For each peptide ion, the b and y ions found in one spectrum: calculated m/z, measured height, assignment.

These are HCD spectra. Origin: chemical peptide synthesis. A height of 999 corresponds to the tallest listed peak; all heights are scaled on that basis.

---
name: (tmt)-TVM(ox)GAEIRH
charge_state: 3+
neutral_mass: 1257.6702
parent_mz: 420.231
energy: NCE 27
peak_mz: [156.077, 213.135, 277.656, 312.178, 313.174, 331.218, 341.685, 415.203, 425.262, 430.286, 552.308, 554.305, 577.322, 625.342, 634.343, 682.363, 705.380, 834.423]
RelativeIntensity: [190, 70, 50, 120, 130, 120, 110, 50, 350, 999, 210, 829, 110, 120, 629, 500, 70, 80]
ann: ["y1", "y3^2+", "y4^2+", "y2", "y5^2+", "b1", "y6^2+", "y7^2+", "y3", "b2", "b8^2+", "y4", "b3", "y5", "b4", "y6", "b5", "b6"]